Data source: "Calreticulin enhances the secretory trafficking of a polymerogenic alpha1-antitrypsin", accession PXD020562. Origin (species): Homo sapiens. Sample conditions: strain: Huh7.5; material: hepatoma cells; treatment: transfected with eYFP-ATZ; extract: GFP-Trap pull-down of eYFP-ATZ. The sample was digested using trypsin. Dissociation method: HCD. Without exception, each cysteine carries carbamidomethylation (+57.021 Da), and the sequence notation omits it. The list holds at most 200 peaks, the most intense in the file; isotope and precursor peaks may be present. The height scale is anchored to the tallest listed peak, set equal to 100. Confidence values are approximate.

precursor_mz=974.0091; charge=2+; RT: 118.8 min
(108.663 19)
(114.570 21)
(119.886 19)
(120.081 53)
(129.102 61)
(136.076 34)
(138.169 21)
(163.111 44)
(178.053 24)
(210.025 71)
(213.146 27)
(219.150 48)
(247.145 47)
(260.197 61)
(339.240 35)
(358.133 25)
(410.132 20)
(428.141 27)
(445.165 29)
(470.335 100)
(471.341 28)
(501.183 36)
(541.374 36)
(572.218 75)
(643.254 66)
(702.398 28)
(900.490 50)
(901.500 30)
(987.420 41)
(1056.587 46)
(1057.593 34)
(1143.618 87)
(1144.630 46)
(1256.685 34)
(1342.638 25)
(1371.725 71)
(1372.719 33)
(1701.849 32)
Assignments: 470.335 (y_4+); 1143.618 (y_11+); 1371.725 (y_13+); 260.197 (y_2+); 120.081 (immonium F); 900.490 (y_8+); 219.150 (a_2+); 247.145 (b_2+); 1056.587 (y_10+); 1144.630 (y_11+ 13C); 541.374 (y_5+); 1057.593 (y_10+ 13C); 1256.685 (y_12+); 1372.719 (y_13+ 13C); 901.500 (y_8+ 13C); 471.341 (y_4+ 13C); 358.133 (int. NGAD)
Rank 1: VFSNGADLSGVTEEAPLKL
Conf.: 99%
Calculated mass: 1945.9997 Da
Intensity explained: 52%
Backbone bonds with an ion: 9 of 18
Protein match: Alpha-1-antitrypsin (SERPINA1, P01009)
Position in protein: 335-353
Protein's organism: Homo sapiens
Neutral mass: 1946.004 Da
Specificity: one end was not made by the enzyme